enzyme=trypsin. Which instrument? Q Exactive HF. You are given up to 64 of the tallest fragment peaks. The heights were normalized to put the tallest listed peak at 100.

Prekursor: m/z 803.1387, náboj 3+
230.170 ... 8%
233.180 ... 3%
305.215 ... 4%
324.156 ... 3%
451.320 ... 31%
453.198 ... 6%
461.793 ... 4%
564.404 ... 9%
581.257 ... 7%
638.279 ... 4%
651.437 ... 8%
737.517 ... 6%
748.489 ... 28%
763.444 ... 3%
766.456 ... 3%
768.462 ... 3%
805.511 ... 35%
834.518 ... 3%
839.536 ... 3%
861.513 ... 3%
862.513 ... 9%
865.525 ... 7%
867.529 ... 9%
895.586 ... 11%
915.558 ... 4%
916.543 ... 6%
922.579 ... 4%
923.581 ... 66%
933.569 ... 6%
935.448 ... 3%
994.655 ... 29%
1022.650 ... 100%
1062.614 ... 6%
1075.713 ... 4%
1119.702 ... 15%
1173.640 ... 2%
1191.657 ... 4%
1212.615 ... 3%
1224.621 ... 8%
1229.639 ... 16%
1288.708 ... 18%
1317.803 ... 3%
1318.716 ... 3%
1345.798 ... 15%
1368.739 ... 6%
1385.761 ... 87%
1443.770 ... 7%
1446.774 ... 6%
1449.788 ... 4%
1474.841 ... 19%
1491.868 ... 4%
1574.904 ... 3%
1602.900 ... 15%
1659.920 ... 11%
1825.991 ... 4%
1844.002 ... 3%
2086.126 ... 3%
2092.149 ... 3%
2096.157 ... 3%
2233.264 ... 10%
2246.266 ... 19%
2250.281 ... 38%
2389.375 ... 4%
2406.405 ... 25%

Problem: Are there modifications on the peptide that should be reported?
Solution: Yes, the peptide carries a TMTpro tag on the N-terminus, a TMTpro tag on K1 and a TMTpro tag on K14.

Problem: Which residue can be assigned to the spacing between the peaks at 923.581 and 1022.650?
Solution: Gap: 99.069 | Match: valine (V) | Residue mass: 99.068

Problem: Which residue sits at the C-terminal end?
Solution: Lysine [K].

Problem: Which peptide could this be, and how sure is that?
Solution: [TMTpro]-K[TMTpro]GEVPPEEQGPSIK[TMTpro]
Confidence: 99%

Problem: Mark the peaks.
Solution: 451.320 -> y1 | 564.404 -> y2 | 651.437 -> y3 | 748.489 -> y4 | 805.511 -> y5 | 933.569 -> y6 | 1062.614 -> y7 | 1191.657 -> y8 | 1288.708 -> y9 | 1385.761 -> y10 | 737.517 -> b1 | 923.581 -> b3 | 1022.650 -> b4 | 1119.702 -> b5 | 1345.798 -> b7 | 1474.841 -> b8 | 1602.900 -> b9 | 1659.920 -> b10 | 1844.002 -> b12 | 915.558 -> y6-H2O | 916.543 -> y6-NH3 | 1173.640 -> y8-H2O | 1368.739 -> y10-NH3 | 1825.991 -> b12-H2O | 895.586 -> a3 | 994.655 -> a4 | 1317.803 -> a7 | 1574.904 -> a9 | 324.156 -> PPE internal | 453.198 -> PPEE internal | 581.257 -> PPEEQ internal | 638.279 -> PPEEQG internal | 305.215 -> whole tag

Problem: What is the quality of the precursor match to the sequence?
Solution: Theory gives m/z 803.1386; the error is then +0.1 ppm.

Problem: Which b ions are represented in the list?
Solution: b1, b3, b4, b5, b7, b8, b9, b10 and b12.

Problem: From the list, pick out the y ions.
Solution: y1, y2, y3, y4, y5, y6, y7, y8, y9 and y10.